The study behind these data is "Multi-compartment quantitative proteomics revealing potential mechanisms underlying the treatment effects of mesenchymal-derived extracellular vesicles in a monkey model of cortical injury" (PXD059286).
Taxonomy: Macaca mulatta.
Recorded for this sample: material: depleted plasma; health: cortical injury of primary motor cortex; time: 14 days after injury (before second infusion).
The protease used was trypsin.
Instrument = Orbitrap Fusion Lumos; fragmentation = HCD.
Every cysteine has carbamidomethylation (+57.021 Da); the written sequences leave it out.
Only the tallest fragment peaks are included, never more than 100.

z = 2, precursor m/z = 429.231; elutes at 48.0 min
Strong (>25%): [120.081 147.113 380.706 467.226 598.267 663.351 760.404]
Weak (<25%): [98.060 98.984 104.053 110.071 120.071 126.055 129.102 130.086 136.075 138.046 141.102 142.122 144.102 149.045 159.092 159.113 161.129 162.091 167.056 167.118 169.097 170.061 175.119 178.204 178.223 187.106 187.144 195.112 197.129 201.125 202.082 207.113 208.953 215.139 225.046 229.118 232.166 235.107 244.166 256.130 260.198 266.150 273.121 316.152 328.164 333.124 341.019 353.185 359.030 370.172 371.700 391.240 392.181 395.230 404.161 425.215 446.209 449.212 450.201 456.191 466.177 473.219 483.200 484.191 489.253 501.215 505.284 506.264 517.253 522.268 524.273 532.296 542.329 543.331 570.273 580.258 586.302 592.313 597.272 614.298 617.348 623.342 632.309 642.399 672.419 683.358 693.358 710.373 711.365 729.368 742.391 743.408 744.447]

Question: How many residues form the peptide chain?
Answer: Peptide length = 8 residues.

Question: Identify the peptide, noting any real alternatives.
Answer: {"PPASNMLK": "firm"}

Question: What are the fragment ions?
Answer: [(147.11, "y1 +K"), (260.20, "y2 +L"), (391.24, "y3 +M"), (505.28, "y4 +N"), (592.31, "y5 +S"), (663.35, "y6 +A"), (760.40, "y7 +P"), (380.71, "y7(2+)"), (195.11, "b2 +PP"), (266.15, "b3 +A"), (353.19, "b4 +S"), (467.23, "b5 +N"), (598.27, "b6 +M"), (129.10, "y1-H2O"), (130.09, "y1-NH3"), (742.39, "y7-H2O"), (371.70, "y7-H2O(2+)"), (449.21, "b5-H2O"), (450.20, "b5-NH3"), (580.26, "b6-H2O"), (167.12, "a2"), (570.27, "a6"), (141.10, "int PA-CO"), (169.10, "int PA"), (202.08, "int SN"), (256.13, "int PAS"), (273.12, "int ASN"), (333.12, "int SNM"), (370.17, "int PASN"), (404.16, "int ASNM"), (446.21, "int SNML"), (501.22, "int PASNM"), (614.30, "int PASNML"), (104.05, "imm. M")]

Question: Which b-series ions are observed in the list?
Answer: b2, b3, b4, b5 and b6.

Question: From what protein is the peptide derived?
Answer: Cysteine-rich secretory protein 1 (CRISP1, Q9XSD3), residues 57 to 64; the same sequence is also encoded elsewhere (other genes: 3).